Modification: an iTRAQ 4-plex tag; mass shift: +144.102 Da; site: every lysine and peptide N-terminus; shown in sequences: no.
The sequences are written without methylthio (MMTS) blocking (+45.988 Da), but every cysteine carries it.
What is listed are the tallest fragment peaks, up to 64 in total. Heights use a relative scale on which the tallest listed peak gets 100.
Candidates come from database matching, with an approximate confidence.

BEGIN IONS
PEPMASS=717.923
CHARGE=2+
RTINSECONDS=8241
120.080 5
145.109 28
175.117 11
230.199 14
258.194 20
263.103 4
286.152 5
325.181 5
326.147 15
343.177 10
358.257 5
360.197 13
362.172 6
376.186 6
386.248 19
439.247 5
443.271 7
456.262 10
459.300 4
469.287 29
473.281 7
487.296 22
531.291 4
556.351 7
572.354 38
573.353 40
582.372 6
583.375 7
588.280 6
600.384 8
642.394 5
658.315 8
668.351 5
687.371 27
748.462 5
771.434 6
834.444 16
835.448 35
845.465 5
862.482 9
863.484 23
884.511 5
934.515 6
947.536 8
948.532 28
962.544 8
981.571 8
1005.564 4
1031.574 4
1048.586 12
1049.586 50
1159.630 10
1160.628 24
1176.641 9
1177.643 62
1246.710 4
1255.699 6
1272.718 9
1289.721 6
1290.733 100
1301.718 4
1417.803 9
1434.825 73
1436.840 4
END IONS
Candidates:
* LQTLFDVIGQR at M+1 (90%)
Mods: only the fixed ones
Elemental formula: C62[13C]3H108N17[15N]O18
Matched intensity: 66%
Cleavages seen: 9 of 10
Measured neutral mass: 1433.831 Da (M+1 peak)
Order not fixed by the main ion series: G9-Q10
Marked peaks: 120.08 F immonium, 145.11 whole tag, 175.12 y1, 230.20 a1, 258.19 b1, 286.15 y2-NH3, 343.18 y3-NH3, 358.26 a2, 360.20 y3, 362.17 int(FDV), 376.19 int(LFD), 386.25 b2, 456.26 y4-NH3, 459.30 a3, 469.29 b3-H2O, 473.28 y4, 487.30 b3, 572.35 y5, 573.35 y5 M+1, 582.37 b4-H2O, 583.38 b4-H2O M+1, 600.38 b4, 687.37 y6, 834.44 y7, 835.45 y7 M+1, 845.47 b6-NH3, 862.48 b6, 863.48 b6 M+1, 947.54 y8, 948.53 y8 M+1, 1048.59 y9, 1049.59 y9 M+1, 1159.63 y10-NH3, 1160.63 y10-NH3 M+1, 1176.64 y10, 1177.64 y10 M+1
Further peaks fit a co-eluting peptide: TVEGHLQQPTFITEYPLEVSPLAR (4+, m/z 718.13): 531.29 b4, 642.39 y6, 668.35 b5, 771.43 y7, 981.57 y9

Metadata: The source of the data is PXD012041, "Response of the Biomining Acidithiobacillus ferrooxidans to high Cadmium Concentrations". In terms of species, the sample is from Acidithiobacillus ferrooxidans ATCC 53993. The sample: strain: ATCC 53993; material: cells; itraq mix: control (114), adapted to 100 mM CdSO4 (115), 60 min shock in 75 mM CdSO4 (116). Proteins were subjected to digestion with trypsin. The mass spectrometer was TripleTOF 5600.